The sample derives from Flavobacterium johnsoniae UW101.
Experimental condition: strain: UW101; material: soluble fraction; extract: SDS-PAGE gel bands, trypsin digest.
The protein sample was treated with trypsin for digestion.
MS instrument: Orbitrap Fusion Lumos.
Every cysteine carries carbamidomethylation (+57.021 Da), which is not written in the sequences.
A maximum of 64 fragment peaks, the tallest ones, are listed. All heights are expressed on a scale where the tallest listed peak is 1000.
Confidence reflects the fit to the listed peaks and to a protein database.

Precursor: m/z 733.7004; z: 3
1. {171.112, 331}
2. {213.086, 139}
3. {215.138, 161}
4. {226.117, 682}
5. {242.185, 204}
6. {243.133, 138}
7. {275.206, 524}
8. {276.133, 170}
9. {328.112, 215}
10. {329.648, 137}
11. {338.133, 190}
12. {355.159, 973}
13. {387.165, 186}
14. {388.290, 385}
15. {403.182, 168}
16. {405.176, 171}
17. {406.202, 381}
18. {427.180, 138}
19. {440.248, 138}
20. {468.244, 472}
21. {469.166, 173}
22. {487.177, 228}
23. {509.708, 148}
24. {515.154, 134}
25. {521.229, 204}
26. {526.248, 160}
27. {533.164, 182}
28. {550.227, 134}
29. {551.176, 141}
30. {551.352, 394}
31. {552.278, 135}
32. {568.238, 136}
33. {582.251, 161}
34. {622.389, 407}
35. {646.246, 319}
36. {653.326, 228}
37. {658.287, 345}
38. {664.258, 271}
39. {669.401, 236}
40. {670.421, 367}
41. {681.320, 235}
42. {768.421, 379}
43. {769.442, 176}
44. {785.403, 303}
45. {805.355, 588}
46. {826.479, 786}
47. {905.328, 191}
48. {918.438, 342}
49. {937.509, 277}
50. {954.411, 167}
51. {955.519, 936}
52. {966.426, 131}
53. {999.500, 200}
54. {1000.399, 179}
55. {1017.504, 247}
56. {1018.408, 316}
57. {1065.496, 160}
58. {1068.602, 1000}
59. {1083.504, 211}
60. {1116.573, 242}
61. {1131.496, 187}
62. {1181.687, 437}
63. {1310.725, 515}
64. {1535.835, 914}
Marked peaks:
b2: 171.112
EI-CO internal: 215.138
PQ internal: 226.117
LK internal: 242.185
EI internal: 243.133
y2: 275.206
GFA internal: 276.133
b4-H2O: 355.159
y3: 388.290
EGFA internal: 405.176
PQEI internal: 468.244
y4: 551.352
y5: 622.389
b7-H2O: 646.246
b7: 664.258
y13 2+: 768.421
y7: 826.479
y8-H2O: 937.509
b10-CH4SO: 954.411
y8: 955.519
b10-H2O: 1000.399
b10: 1018.408
y9: 1068.602
b11: 1131.496
y10: 1181.687
y11: 1310.725
y13: 1535.835
Best candidate: IGN[Deamidated]SGSM[Oxidation]PQEIIEGFAYLKK (confidence 95%)
Precursor mass error: -6.2 ppm
Matched intensity: 60%
Protein's organism: Flavobacterium johnsoniae
Residues whose order the peaks leave open: I1-G2, N3-M7, P8-Q9, G14-F15